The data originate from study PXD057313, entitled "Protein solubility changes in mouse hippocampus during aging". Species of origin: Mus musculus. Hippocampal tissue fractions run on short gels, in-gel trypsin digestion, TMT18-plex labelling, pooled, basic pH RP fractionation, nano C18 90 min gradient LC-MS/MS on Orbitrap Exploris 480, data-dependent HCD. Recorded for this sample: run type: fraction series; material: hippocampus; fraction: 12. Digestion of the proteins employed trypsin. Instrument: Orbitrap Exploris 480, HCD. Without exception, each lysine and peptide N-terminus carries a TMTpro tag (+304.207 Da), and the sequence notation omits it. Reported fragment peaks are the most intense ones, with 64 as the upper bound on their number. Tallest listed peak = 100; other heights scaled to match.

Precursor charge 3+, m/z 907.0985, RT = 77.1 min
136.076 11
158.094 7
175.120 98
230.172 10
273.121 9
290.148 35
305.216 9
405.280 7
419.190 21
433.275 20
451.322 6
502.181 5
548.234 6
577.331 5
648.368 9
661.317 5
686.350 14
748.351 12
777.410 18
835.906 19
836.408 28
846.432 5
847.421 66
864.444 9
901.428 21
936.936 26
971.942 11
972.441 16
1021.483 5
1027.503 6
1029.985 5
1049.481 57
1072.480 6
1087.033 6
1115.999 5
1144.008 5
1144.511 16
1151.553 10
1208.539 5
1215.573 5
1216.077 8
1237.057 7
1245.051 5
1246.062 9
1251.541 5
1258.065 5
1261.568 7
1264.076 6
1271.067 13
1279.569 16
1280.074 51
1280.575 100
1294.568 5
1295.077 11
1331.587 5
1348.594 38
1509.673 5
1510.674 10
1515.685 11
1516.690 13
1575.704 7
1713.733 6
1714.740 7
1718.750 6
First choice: QGSAESYTSRPSDSDVSLEEDR
How sure: 99%
Calculated mass: 2718.2541 Da
Precursor mass error: +7.2 ppm
Cleavages seen: 16 of 21
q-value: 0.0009
Protein's organism: Mus musculus
Fragment assignments:
136.076 11 Y immonium
158.094 7 y1-NH3
175.120 98 y1
230.172 10 unknown
273.121 9 y2-NH3
290.148 35 y2
305.216 9 whole tag
405.280 7 a1
419.190 21 y3
433.275 20 b1
451.322 6 unknown
502.181 5 int. PSDSD
548.234 6 y4
577.331 5 b3
648.368 9 b4
661.317 5 y5
686.350 14 b10^2
748.351 12 y6
777.410 18 b5
835.906 19 b13^2
836.408 28 b13^2 isotope
846.432 5 b6-H2O
847.421 66 y7
864.444 9 b6
901.428 21 prec-NH3^3
936.936 26 b15^2
971.942 11 y17^2
972.441 16 y17^2 isotope
1021.483 5 unknown
1027.503 6 b7
1029.985 5 b17^2
1049.481 57 y9
1072.480 6 unknown
1087.033 6 unknown
1115.999 5 unknown
1144.008 5 y21^2
1144.511 16 unknown
1151.553 10 unknown
1208.539 5 unknown
1215.573 5 unknown
1216.077 8 unknown
1237.057 7 unknown
1245.051 5 unknown
1246.062 9 unknown
1251.541 5 y11
1258.065 5 unknown
1261.568 7 unknown
1264.076 6 b21-H2O^2
1271.067 13 unknown
1279.569 16 unknown
1280.074 51 unknown
1280.575 100 unknown
1294.568 5 unknown
1295.077 11 unknown
1331.587 5 unknown
1348.594 38 y12
1509.673 5 unknown
1510.674 10 unknown
1515.685 11 unknown
1516.690 13 unknown
1575.704 7 unknown
1713.733 6 unknown
1714.740 7 unknown
1718.750 6 unknown